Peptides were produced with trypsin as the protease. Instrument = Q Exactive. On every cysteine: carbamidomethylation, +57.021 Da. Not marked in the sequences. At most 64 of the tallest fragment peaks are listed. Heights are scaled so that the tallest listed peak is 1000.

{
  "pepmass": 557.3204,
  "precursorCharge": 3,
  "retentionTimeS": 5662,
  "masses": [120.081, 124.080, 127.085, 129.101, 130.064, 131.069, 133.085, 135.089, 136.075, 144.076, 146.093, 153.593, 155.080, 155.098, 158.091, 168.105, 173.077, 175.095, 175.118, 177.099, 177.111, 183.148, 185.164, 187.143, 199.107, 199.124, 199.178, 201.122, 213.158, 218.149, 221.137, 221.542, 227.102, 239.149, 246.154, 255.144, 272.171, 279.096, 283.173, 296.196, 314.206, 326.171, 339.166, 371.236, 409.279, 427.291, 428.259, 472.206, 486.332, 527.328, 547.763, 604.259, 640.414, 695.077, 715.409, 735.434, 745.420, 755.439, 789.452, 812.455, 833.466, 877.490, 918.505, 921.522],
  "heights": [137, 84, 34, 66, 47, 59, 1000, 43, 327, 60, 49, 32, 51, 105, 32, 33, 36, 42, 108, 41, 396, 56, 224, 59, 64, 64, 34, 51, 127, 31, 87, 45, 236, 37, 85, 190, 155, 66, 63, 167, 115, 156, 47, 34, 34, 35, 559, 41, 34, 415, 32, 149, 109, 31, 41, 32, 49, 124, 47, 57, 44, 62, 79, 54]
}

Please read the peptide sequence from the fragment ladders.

The precursor's neutral mass is 1668.939 Da, given m/z 557.3204 and charge 3+.

The y series is read from the C-terminus and starts from water plus a proton (19.018):
y1 175.118: +156.100 = R
y2 272.171: +97.053 = P
y3 371.236: +99.065 = V
y4 428.259: +57.023 = G
y5 527.328: +99.069 = V
y6 640.414: +113.086 = L/I
y7 755.439: +115.025 = D
y8 918.505: +163.066 = Y
From the last y ion up to MH+: 751.44 = a gap (residues unknown)

b series, read from the N-terminus, starting from a proton (1.007):
b2 213.158: +212.151 = tentatively L/I + V, order unknown
b3 314.206: +101.048 = T
b4 427.291: +113.085 = L/I

From b 427.291, y 918.505 and the neutral mass: 325.16 = a gap (residues unknown)

Partial sequence: [212.151]TL[325.16]YDLVGVPR. L stands for leucine or isoleucine, which have the same mass.

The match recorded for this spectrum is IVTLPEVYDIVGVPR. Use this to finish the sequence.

Gap 212.151 -> IV (212.152)
Gap 325.16 -> PEV (325.164)
The peptide's calculated mass is 1668.945 Da.

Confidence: 99%
Assigned peaks: 136.075 = imm(Y); 158.091 = y1-NH3; 175.118 = y1; 185.164 = a2; 199.107 = int. PE-CO; 201.122 = int. VT; 213.158 = b2; 227.102 = int. PE; 255.144 = y2-NH3; 272.171 = y2; 279.096 = int. YD; 296.196 = b3-H2O; 314.206 = b3; 326.171 = int. PEV; 371.236 = y3; 409.279 = b4-H2O; 427.291 = b4; 428.259 = y4; 527.328 = y5; 604.259 = int. PEVYD; 640.414 = y6; 755.439 = y7; 918.505 = y8